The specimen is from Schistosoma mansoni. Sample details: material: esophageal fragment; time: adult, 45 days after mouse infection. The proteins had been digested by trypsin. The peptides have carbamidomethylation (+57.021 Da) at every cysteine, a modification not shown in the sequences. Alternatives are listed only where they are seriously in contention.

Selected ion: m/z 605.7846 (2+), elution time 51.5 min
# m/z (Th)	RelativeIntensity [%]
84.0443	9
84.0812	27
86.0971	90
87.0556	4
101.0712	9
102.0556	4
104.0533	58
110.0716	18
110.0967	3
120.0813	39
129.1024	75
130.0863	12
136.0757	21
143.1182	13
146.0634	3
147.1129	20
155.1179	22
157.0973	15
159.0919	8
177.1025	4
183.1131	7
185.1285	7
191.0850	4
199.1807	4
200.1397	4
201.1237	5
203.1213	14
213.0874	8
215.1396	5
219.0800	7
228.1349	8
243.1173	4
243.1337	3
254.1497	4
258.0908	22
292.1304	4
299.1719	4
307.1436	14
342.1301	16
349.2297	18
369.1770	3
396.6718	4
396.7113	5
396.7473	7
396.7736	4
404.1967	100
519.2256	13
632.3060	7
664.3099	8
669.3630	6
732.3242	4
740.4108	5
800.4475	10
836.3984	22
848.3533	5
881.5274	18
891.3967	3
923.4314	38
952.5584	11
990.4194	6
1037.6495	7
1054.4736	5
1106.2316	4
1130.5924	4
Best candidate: GVMSGFIDPCK
Est. probability: 0.99
Lower-ranked matches: none close
Modified residues: only the fixed ones | Chemical formula: C52H83N13O16S2 | Calculated mass: 1209.5522 Da | Error: +2.0 ppm | Explained intensity: 63% | Backbone bonds with an ion: 8 of 10 | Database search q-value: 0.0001 | Observed mass: 1209.555 Da
Labelled peaks: 147.1129 y1 +K | 307.1436 y2 +C | 404.1967 y3 +P | 519.2256 y4 +D | 632.3060 y5 +I | 836.3984 y7 +GF | 923.4314 y8 +S | 1054.4736 y9 +M | 157.0973 b2 +GV | 130.0863 y1-NH3 | 129.1024 a2 | 191.0850 internal MS-CO | 213.0874 internal DP | 219.0800 internal MS | 258.0908 internal PC | 292.1304 internal SGF | 84.0812 imm K-NH3 | 86.0971 imm L/I | 104.0533 imm M | 120.0813 imm F